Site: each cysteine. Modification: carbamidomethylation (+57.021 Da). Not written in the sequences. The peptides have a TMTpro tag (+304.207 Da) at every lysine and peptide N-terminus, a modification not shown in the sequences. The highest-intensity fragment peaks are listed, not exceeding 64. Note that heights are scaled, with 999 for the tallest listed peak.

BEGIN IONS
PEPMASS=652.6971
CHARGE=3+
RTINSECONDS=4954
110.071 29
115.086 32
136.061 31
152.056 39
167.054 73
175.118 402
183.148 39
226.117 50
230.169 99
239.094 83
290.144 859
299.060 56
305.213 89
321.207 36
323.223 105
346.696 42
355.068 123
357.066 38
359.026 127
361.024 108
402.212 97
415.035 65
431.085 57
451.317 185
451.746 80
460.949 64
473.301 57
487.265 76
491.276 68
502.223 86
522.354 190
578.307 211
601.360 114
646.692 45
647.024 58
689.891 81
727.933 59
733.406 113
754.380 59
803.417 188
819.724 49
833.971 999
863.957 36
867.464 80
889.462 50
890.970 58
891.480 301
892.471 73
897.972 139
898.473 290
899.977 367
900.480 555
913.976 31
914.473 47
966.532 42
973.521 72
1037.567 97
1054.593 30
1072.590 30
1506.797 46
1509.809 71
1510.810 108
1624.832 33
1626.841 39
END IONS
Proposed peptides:
#1 GESPQVAVIIRPDDR: confident
Mods: only the fixed ones
Mass error: -3.4 ppm
Matched intensity: 50%
Observed mass: 1955.069 Da
Order taken from the database: G1-E2, P4-Q5, I9-R11, P12-D13
What each peak is:
* 833.97 = b13^2+
* 290.14 = y2
* 175.12 = y1
* 891.48 = b14^2+
* 578.31 = b3
* 803.42 = b5
* 733.41 = y13^2+
* 1037.57 = y9-NH3
* 305.21 = tag ion
* 502.22 = y4
* 689.89 = y12^2+
* 867.46 = y7-NH3
* 973.52 = b7
* 491.28 = b2
* 754.38 = y6-NH3
* 727.93 = b11^2+
* 647.02 = parent-NH3^3+
* 226.12 = int PQ
* 646.69 = parent-H2O^3+
* 966.53 = y8-NH3
* 1072.59 = b8
* 1054.59 = y9

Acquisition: Sample details: fraction: 1. Enzyme used for proteolysis: trypsin. The fragmentation method was HCD.